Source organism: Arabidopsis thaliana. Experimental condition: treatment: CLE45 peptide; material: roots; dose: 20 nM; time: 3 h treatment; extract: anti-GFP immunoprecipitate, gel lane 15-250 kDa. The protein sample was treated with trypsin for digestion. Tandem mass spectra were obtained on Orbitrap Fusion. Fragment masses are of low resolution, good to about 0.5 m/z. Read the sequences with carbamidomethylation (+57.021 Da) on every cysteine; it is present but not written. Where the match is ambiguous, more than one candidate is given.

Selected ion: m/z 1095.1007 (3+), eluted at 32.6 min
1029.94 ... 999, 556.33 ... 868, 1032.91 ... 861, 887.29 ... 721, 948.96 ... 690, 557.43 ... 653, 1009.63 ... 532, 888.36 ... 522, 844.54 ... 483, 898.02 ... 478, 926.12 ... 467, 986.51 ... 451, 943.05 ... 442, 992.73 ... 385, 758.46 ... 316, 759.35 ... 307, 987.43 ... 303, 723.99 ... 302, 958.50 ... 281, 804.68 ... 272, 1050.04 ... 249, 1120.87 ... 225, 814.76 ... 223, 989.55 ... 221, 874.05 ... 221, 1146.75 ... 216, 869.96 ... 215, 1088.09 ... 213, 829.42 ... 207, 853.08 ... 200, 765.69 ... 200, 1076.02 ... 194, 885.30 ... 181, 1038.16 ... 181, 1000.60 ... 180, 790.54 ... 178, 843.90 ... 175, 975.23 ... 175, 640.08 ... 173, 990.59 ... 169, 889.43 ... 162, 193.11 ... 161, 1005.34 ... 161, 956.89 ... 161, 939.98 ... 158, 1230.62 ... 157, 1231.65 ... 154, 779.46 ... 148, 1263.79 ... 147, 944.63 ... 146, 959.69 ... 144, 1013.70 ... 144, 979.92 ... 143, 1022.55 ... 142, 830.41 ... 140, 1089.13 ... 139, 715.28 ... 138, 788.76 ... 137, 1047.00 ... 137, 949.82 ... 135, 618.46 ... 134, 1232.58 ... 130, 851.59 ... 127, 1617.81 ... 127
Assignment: GYPPKDDM(ox)EEEEDDEEEDEVESDPNGIR
How sure: 90%
Competing matches: nothing close
Error: +0.4 ppm
Share of listed intensity explained: 22%
Bonds covered: 6 of 27
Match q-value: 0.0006
Measured neutral mass: 3282.280 Da
Order not shown by the fragments: G1-D14, D18-E19, S22-D23, P24-R28
Annotated peaks:
y5: 556.33
y8: 887.29
y8 isotope: 888.36
y9: 986.51
y7: 758.46
y9 isotope: 987.43
a2: 193.11
y11: 1230.62
b21^2: 1263.79
y17-H2O^2: 979.92
y14: 1617.81